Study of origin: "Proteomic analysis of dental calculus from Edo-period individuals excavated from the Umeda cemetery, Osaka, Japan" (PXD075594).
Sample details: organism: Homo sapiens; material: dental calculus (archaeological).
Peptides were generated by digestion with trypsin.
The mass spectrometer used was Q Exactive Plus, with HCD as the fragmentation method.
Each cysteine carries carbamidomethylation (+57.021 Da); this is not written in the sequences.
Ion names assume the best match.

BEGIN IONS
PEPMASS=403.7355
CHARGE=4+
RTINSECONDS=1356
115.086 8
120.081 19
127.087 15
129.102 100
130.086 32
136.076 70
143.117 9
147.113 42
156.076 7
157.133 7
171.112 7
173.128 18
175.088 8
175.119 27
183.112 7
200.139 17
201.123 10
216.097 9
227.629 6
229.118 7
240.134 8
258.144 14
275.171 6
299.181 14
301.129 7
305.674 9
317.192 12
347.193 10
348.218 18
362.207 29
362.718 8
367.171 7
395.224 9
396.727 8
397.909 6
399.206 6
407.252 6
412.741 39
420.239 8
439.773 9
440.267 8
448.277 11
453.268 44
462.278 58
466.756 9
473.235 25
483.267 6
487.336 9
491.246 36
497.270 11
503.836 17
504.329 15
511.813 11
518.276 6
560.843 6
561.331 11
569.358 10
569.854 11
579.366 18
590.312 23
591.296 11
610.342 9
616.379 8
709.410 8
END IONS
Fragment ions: 129.102: y1-H2O, 130.086: y1-NH3, 147.113: y1, 258.144: y2-NH3, 275.171: y2, 305.674: b5^2, 362.207: y3, 412.741: b7^2, 453.268: b8-H2O^2, 462.278: b8^2, 473.235: y4-H2O, 491.246: y4, 511.813: b9^2, 590.312: y5, 610.342: b5
Best hit: KRTSHITVVVESQK, probability 99%
Calculated mass: 1610.9104 Da
Precursor error: +1.5 ppm
Matched intensity: 46%
Bonds covered: 8 of 13
Residues whose order the peaks leave open: K1-H5, I6-T7